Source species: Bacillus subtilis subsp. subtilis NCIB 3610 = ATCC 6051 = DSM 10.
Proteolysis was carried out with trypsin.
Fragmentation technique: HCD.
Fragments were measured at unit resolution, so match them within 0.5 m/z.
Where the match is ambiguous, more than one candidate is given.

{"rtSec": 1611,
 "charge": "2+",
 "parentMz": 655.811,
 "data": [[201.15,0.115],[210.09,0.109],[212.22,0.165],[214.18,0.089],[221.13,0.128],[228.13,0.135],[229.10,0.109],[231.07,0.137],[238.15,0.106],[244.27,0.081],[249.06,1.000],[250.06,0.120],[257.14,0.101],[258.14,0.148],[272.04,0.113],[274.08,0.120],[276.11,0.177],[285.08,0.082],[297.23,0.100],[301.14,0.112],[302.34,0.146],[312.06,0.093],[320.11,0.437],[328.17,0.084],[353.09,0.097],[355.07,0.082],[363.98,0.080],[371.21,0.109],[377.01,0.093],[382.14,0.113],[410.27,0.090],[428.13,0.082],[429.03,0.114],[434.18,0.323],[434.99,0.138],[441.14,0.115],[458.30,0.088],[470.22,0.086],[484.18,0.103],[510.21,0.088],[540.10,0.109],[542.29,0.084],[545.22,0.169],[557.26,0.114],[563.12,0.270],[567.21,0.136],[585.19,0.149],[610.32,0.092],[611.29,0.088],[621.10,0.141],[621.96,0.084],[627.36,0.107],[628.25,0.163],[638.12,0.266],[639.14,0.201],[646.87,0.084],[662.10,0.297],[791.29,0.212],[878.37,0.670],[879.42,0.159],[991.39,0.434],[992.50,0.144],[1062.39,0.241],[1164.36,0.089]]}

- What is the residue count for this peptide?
  Peptide length = 12 residues.

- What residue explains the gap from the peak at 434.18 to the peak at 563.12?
  The match is glutamate (E): gap 128.94, residue mass 129.04.

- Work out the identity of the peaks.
  231.07 is b2-H2O | 249.06 is b2 | 276.11 is y2 | 320.11 is b3 | 377.01 is y3 | 434.18 is y4 | 545.22 is y5-H2O | 563.12 is y5 | 646.87 is precursor-H2O++ | 791.29 is y7 | 878.37 is y8 | 879.42 is y8 isotope | 991.39 is y9 | 992.50 is y9 isotope | 1062.39 is y10 | 1164.36 is b11

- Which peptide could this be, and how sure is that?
  M(+15.99)TALSEVEGTEK
Posterior probability: 99%

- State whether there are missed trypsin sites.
  Missed sites: 0.

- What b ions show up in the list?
  b2, b3 and b11.

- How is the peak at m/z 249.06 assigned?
  Assignment for m/z 249.06: b2, i.e. the first 2 residues (MT), charge 1+.